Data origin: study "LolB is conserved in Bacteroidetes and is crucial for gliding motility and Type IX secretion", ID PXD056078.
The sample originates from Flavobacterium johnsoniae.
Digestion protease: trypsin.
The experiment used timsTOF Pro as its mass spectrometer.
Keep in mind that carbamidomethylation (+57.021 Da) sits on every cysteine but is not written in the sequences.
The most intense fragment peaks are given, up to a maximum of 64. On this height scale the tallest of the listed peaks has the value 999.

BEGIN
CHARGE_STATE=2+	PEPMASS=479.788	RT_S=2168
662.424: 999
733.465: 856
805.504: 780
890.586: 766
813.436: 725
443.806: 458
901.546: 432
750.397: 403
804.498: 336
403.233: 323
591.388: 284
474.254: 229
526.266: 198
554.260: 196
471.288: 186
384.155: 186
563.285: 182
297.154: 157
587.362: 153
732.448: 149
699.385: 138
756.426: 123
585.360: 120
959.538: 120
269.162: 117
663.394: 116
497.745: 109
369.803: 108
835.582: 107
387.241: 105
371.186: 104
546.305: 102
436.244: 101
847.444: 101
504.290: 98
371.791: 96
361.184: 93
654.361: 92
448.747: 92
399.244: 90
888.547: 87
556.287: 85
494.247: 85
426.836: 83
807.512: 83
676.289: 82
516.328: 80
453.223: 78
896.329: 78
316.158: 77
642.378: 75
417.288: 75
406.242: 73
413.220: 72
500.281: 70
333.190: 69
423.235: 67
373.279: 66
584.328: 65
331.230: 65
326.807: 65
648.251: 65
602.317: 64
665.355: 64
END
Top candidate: GPAAAFIAIK
P(correct): 99%
Modifications: none
Theoretical neutral mass: 957.5648 Da
Matched intensity: 31%
Bonds covered: 7 of 9
Species: Flavobacterium johnsoniae
Measured neutral mass: 957.561 Da
Order not shown by the fragments: F6-I7, I9-K10
What each peak is: 662.424 is y6 | 733.465 is y7 | 901.546 is y9 | 804.498 is y8 | 403.233 is internal-AAFI | 591.388 is y5 | 297.154 is b4 | 699.385 is b8 | 269.162 is a4 | 331.230 is y3